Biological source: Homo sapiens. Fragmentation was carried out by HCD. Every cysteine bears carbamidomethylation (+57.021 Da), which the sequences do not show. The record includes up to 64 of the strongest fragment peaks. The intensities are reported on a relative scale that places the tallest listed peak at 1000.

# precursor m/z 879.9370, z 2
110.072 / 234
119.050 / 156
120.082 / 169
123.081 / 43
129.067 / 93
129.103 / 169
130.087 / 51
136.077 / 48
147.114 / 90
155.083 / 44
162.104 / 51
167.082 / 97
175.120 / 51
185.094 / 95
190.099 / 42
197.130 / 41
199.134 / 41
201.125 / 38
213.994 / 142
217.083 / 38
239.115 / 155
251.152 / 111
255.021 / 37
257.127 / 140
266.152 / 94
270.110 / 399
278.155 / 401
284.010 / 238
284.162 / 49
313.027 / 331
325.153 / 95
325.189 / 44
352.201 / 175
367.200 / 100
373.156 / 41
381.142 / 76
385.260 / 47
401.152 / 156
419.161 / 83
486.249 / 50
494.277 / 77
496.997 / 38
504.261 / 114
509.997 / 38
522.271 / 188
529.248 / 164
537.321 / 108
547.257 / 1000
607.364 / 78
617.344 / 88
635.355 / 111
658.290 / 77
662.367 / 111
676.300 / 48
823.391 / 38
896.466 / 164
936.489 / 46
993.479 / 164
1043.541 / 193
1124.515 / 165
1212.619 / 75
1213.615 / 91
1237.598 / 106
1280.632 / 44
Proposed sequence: PSVTHLMGLFEPGDMK - very strong
Modified residues: none; Theoretical neutral mass: 1757.8481 Da; Explained intensity: 66%; Bonds covered: 9 of 15; Precursor neutral mass: 1757.859 Da
Assigned peaks: 110.072 = imm(H), 120.082 = imm(F), 129.103 = y1-H2O, 130.087 = y1-NH3, 147.114 = y1, 155.083 = int. PG, 167.082 = b2-H2O, 185.094 = b2, 201.125 = int. VT, 239.115 = int. TH, 251.152 = int. HL, 266.152 = b3-H2O, 270.110 = int. PGD, 278.155 = y2, 284.162 = b3, 352.201 = int. THL, 367.200 = b4-H2O, 401.152 = int. PGDM, 494.277 = a5, 504.261 = b5-H2O, 522.271 = b5, 529.248 = y5-H2O, 547.257 = y5, 607.364 = a6, 617.344 = b6-H2O, 635.355 = b6, 658.290 = y6-H2O, 676.300 = y6, 993.479 = y9, 1124.515 = y10, 1212.619 = b11, 1213.615 = b11 M+1, 1237.598 = y11